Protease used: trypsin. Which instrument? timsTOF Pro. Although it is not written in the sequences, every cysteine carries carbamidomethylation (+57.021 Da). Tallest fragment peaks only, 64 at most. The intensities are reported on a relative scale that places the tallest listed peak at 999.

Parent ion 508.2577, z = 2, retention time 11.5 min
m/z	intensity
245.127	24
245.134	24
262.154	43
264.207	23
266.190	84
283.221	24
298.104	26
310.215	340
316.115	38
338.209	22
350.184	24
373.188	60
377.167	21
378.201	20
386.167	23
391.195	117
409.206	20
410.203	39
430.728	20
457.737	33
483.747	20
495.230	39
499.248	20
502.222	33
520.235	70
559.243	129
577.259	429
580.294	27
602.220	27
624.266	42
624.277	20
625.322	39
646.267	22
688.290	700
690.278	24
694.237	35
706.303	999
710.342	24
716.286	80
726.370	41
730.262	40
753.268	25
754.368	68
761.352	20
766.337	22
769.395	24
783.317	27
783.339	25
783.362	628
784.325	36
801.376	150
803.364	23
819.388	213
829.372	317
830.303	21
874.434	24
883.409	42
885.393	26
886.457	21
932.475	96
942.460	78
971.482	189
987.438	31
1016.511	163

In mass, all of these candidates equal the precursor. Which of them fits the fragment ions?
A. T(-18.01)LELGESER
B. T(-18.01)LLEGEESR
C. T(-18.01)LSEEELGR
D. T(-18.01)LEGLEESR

It's B: T(-18.01)LLEGEESR.

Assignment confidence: high
Assigned peaks:
245.127	y2-NH3
262.154	y2
298.104	internal EGE-H2O
310.215	b3
316.115	internal EGE
373.188	y3-H2O
391.195	y3
410.203	y7++
457.737	y8-H2O++
499.248	precursor-H2O++
502.222	y4-H2O
520.235	y4
559.243	y5-H2O
577.259	y5
625.322	b6
688.290	y6-H2O
706.303	y6
726.370	a7
754.368	b7
801.376	y7-H2O
819.388	y7
932.475	y8